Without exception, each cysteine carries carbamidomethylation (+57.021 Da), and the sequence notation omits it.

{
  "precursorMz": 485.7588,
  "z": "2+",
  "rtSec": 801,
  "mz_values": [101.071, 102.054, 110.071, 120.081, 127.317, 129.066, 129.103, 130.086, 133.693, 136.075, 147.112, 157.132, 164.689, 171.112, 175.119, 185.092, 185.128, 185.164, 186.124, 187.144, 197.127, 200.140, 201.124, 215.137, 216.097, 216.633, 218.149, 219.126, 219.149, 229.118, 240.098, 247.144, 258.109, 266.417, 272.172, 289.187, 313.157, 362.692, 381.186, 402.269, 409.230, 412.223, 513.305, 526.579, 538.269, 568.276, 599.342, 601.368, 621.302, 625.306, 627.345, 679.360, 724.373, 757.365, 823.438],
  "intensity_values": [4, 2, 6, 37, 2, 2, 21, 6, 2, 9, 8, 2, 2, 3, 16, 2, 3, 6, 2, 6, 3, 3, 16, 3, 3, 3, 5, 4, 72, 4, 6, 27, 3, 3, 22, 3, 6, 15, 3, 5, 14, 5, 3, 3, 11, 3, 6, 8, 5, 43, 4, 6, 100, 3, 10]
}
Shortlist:
1) FVVSEHPR | near certain
Modified residues: none | Monoisotopic mass: 969.5032 Da | Precursor mass error: -0.2 ppm | Explained intensity: 67% | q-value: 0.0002 | From protein: Regulatory protein LuxO (luxO, O87455) | Location: 69-76 | Protein's organism: Vibrio cholerae | Residues the ladder does not order: none
Identified fragments: 724.373 y6, 219.149 a2, 625.306 y5, 120.081 imm(F), 247.144 b2, 272.172 y2, 175.119 y1, 362.692 y6²⁺, 409.230 y3, 538.269 y4, 823.438 y7, 110.071 imm(H), 313.157 y5²⁺, 412.223 y7²⁺, 102.054 imm(E)
Probably mixed in: VLREENDAQLAAK, 3+, precursor 486.26. Ions: 147.112 y1, 218.149 y2, 289.187 y3, 402.269 y4, 601.368 y6, 627.345 b5

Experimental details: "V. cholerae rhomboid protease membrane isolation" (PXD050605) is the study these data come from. Sample species: Vibrio cholerae O1 biovar El Tor str. N16961. Recorded for this sample: strain: N16961; material: membrane fraction; fraction: gel band 10. Proteins were subjected to digestion with trypsin. These spectra were measured on Orbitrap Fusion Lumos.